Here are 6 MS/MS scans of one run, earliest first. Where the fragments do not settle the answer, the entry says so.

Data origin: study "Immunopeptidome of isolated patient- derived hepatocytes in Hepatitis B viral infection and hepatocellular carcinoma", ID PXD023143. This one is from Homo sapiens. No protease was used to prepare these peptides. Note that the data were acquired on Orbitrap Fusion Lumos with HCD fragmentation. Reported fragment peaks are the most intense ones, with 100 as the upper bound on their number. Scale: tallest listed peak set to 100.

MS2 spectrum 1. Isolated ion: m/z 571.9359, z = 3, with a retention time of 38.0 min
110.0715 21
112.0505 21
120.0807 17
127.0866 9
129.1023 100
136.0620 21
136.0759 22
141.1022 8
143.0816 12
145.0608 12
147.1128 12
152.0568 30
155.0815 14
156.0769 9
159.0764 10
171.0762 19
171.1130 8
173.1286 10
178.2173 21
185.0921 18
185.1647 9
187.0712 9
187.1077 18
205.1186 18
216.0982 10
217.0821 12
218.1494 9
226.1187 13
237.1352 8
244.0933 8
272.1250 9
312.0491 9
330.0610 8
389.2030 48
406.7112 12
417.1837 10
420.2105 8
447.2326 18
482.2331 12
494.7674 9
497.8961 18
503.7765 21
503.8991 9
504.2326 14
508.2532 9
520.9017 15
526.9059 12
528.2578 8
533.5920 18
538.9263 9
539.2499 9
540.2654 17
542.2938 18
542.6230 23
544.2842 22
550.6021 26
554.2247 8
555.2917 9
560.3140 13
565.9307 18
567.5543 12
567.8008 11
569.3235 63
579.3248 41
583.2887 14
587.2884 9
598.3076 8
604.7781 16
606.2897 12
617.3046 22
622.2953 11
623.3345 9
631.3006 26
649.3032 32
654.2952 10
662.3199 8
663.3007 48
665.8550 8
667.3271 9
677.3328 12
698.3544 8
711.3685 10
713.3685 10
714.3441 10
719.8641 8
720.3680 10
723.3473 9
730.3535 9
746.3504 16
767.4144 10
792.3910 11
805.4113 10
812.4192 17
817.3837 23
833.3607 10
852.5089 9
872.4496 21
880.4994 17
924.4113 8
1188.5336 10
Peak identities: y2 +SV at 205.12, y4 +PS at 389.20, y6 +GH at 583.29, y7 +F at 730.35, y8 +S at 817.38, y15(3+) at 533.59, b6 at 677.33, b11 at 1188.53, b12(2+) +H at 663.30, y2-H2O at 187.11, y5-H2O at 508.25, b12-H2O(2+) at 654.30, a2 at 145.06, p-CH4SO(3+) at 550.60, p-H2O(3+) at 565.93, int. PSS at 272.13, imm(H) at 110.07, imm(F) at 120.08, imm(Y) at 136.08
Assignment: DGTKM[Oxidation]KGYSFGHPSSV (probable)

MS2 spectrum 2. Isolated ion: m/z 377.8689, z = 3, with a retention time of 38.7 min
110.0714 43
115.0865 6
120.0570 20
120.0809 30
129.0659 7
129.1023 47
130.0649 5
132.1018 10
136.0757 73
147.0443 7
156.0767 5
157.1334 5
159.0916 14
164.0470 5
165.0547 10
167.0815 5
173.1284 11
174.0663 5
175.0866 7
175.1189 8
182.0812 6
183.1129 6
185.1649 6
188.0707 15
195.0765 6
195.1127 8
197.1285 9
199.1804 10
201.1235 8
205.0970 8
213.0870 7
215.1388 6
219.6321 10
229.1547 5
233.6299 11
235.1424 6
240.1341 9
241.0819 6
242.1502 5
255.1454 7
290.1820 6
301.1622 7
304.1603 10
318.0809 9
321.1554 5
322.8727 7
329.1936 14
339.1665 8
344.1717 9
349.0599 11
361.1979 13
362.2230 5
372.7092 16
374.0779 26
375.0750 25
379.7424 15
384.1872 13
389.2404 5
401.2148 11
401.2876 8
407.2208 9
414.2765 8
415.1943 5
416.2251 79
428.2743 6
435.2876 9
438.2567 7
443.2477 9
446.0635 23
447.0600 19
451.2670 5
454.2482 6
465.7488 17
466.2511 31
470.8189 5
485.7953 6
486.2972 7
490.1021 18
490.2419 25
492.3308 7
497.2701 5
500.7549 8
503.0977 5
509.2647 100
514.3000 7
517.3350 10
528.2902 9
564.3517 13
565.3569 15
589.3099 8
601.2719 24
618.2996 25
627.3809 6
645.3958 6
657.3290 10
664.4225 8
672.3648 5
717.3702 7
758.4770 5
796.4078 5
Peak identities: y1 +W at 205.10, y2 +R at 361.20, y3 +E at 490.24, y4 +Q at 618.30, b4 at 401.21, b5 +L at 514.30, y2-NH3 at 344.17, y4-NH3 at 601.27, b3-H2O at 255.15, b4-NH3 at 384.19, b5-NH3 at 497.27, imm(W) at 159.09
Assignment: KGSQLQERW (probable)
Probably mixed in: RTAHVILRY, charge 3, m/z 376.89; its peaks: y1 at 182.08, b3 at 329.19, y3 at 451.27, b4 at 466.25, y4 at 564.35

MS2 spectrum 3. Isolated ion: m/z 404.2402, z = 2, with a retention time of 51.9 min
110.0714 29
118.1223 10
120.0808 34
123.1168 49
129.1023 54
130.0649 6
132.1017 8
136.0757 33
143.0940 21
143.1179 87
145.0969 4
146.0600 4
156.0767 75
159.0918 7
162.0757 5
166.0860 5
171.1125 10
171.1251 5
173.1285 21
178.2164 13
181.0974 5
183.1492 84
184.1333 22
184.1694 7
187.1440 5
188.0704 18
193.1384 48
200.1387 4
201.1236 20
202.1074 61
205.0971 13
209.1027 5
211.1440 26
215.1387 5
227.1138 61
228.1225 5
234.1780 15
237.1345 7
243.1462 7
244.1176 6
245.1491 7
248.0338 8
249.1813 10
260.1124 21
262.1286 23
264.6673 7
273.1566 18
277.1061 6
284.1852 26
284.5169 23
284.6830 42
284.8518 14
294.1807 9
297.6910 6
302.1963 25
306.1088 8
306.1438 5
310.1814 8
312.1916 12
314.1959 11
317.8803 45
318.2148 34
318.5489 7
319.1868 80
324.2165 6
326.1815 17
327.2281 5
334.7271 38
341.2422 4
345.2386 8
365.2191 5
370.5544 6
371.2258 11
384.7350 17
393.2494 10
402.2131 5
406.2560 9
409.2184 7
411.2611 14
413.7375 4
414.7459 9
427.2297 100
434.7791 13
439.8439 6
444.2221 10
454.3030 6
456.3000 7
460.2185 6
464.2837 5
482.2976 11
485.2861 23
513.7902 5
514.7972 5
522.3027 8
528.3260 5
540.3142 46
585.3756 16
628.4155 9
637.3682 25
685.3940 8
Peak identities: y1 +H at 156.08, y2 +A at 227.11, y3 +V at 326.18, y4 +T at 427.23, y5 +I at 540.31, y6 +P at 637.37, y6(2+) at 319.19, b2 +GL at 171.11, b5 +PIT at 482.30, y2-H2O at 209.10, y4-H2O at 409.22, y5-H2O at 522.30, y6-H2O(2+) at 310.18, b5-H2O at 464.28, a2 at 143.12, a5 at 454.30, int. PIT-H2O at 294.18, int. PIT at 312.19, int. PITV at 411.26, imm(H) at 110.07
Assignment: GLPITVAH (confident)

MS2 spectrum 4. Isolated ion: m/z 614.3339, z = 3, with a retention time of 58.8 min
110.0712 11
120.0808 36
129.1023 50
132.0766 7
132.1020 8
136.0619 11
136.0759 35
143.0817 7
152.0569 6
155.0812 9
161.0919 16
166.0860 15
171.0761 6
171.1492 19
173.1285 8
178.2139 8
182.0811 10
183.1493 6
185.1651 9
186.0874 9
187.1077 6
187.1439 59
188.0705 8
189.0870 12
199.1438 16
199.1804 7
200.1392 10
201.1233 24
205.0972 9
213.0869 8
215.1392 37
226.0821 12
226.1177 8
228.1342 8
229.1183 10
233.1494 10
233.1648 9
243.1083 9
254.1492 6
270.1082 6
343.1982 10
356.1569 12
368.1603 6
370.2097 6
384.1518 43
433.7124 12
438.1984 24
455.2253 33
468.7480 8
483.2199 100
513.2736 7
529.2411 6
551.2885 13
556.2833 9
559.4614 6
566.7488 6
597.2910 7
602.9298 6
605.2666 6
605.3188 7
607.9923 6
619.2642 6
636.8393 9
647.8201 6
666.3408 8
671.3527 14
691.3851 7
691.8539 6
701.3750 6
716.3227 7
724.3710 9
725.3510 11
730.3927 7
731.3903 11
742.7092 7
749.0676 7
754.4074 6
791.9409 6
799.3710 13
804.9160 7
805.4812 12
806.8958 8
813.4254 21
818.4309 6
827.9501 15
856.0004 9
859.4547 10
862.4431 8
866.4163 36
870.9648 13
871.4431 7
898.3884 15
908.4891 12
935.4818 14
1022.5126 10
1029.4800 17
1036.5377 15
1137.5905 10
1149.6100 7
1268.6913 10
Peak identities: y1 +L at 132.10, y2 +T at 233.15, y3 +H at 370.21, y4 +W at 556.28, y13(2+) at 754.41, y14(2+) +F at 827.95, y15(2+) +S at 871.44, b2 +VS at 187.11, b14(2+) at 804.92, y2-H2O at 215.14, y7-H2O at 866.42, y7-H2O(2+) at 433.71, y10-H2O at 1149.61, y15-H2O(2+) at 862.44, b12-NH3 at 1268.69, imm(H) at 110.07, imm(F) at 120.08
Assignment: VSFRSPALVDGRWHTL (possible)

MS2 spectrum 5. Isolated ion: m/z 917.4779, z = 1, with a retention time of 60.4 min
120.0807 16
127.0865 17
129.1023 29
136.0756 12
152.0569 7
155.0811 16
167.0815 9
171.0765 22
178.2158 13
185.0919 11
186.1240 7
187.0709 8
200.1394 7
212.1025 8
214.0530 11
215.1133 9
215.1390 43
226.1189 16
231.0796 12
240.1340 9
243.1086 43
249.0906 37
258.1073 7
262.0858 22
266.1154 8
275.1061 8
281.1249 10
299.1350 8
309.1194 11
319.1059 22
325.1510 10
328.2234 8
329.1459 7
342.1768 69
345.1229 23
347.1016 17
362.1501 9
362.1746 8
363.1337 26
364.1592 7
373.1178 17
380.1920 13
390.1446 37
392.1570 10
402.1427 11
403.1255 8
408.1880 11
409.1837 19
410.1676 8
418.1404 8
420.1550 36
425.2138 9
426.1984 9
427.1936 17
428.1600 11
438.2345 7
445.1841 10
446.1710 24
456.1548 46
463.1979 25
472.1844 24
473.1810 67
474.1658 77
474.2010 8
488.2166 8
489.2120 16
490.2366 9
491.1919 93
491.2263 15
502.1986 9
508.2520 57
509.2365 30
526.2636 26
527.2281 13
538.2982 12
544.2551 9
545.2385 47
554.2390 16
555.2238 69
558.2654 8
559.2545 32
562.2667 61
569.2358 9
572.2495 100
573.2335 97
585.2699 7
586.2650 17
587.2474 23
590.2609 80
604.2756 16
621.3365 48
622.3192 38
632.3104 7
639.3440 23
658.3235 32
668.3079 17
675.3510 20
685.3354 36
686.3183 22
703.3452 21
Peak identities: y2 +PV at 215.14, y3 +I at 328.22, b2 +TM[Oxidation] at 249.09, b3 +N at 363.13, b4 +G at 420.16, b5 +A at 491.19, b6 +V at 590.26, b7 +I at 703.35, b2-CH4SO at 185.09, b3-CH4SO at 299.14, b4-H2O at 402.14, b4-NH3 at 403.13, b5-CH4SO at 427.19, b5-H2O at 473.18, b5-NH3 at 474.17, b6-CH4SO at 526.26, b6-H2O at 572.25, b6-NH3 at 573.23, b7-CH4SO at 639.34, b7-H2O at 685.34, b7-NH3 at 686.32, a4 at 392.16, a5 at 463.20, a6 at 562.27, a7 at 675.35, int. NGA at 243.11, int. M[Oxidation]NG at 319.11, int. NGAV at 342.18, int. M[Oxidation]NGA at 390.14
Assignment: TM[Oxidation]NGAVIPV (probable)

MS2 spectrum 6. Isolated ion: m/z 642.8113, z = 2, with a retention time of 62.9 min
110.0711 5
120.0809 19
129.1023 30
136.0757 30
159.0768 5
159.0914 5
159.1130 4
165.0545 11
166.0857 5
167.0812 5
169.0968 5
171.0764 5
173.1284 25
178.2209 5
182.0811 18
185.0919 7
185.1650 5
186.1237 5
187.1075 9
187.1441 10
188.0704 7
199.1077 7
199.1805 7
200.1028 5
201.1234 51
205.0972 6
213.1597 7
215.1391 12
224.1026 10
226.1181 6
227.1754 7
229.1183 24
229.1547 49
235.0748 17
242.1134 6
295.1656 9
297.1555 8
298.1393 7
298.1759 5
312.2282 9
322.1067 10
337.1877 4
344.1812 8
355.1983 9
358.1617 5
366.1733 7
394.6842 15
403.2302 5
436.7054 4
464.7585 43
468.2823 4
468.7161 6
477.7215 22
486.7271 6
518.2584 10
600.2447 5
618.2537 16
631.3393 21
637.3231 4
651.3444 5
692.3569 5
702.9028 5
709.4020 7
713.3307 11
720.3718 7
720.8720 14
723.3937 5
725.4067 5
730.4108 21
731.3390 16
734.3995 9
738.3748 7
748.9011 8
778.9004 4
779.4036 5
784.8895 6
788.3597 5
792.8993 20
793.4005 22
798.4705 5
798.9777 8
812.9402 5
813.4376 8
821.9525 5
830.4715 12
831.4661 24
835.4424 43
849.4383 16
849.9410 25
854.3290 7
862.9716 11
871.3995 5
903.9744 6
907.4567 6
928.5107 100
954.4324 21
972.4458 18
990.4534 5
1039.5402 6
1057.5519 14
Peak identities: y1 +Y at 182.08, y2 +I at 295.17, b2 +SM[Oxidation] at 235.07, b3 +S at 322.11, b6 +PAQ at 618.25, b7 +L at 731.34, b8 +G at 788.36, b10 +TT at 990.45, y8-NH3 at 849.44, b2-CH4SO at 171.08, b6-H2O at 600.24, b7-H2O at 713.33, b9-H2O at 871.40, b10-H2O at 972.45, b11-CH4SO at 1039.54, imm(Y) at 136.08
Assignment: SM[Oxidation]SPAQLGTTIY (probable)
Probably mixed in: DLEPTVIDEVR, charge 2, m/z 643.34; its peaks: b2 at 229.12, b3 at 358.16, y3 at 403.23, y4 at 518.26, y5 at 631.34, y6 at 730.41, y8 at 928.51, y9 at 1057.55